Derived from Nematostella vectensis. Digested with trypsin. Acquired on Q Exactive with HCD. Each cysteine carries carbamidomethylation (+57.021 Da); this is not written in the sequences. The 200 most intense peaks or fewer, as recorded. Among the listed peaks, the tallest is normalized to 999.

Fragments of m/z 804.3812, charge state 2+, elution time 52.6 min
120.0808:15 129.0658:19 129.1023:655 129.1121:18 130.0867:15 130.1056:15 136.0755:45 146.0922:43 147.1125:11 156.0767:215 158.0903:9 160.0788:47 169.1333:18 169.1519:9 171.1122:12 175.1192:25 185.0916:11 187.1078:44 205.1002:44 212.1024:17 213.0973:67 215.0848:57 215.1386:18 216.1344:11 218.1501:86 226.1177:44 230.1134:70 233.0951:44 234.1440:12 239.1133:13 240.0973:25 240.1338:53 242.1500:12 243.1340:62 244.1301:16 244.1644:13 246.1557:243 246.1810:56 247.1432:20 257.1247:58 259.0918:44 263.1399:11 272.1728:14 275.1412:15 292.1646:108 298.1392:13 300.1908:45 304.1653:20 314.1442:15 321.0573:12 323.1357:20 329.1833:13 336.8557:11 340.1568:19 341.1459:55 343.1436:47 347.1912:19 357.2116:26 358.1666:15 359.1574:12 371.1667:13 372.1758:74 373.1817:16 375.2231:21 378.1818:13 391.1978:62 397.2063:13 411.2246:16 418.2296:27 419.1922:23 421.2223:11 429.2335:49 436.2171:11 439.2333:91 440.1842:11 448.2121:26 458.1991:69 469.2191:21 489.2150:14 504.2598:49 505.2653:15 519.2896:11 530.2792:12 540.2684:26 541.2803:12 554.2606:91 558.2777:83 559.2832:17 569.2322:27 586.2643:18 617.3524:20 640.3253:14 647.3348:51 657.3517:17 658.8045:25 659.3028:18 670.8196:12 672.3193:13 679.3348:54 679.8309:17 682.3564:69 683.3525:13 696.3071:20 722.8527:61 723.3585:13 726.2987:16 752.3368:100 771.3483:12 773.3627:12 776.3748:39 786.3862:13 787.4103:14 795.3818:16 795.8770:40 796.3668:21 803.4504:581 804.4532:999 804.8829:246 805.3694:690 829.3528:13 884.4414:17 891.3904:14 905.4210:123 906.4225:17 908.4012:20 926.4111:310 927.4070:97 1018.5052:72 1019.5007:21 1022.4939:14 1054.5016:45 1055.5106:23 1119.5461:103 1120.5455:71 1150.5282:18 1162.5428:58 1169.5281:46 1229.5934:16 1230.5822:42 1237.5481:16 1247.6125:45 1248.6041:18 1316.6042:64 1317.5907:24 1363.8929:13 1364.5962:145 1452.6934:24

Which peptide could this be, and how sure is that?
YKFDKPGWQSGTGH (confidence 99%)

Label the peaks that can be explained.
926.41: y9, 156.08: y1, 292.16: b2, 927.41: y9 13C, 439.23: b3, 554.26: b4, 458.20: y5, 682.36: b5, 213.10: y2, 1316.60: y12, 391.20: int KFD, 722.85: y13++, 1169.53: y11, 136.08: imm Y, 1054.50: y10, 795.88: precursor-NH3++, 569.23: y6-NH3, 658.80: y12++, 1452.69: b13, 1055.51: y10 13C, 469.22: int PGWQ, 908.40: y9-H2O, 659.30: y12++ 13C, 586.26: y6, 795.38: precursor-H2O++, 275.14: b2-NH3, 120.08: imm F, 314.14: y3, 723.36: y13++ 13C, 371.17: y4, 829.35: y8, 440.18: y5-H2O, 519.29: int KFDK, 421.22: b3-H2O

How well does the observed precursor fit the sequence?
m/z (calc) = 804.3837; error = -3.1 ppm.

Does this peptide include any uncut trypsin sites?
After K2; 1 in total.

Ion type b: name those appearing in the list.
b2, b3, b4, b5 and b13.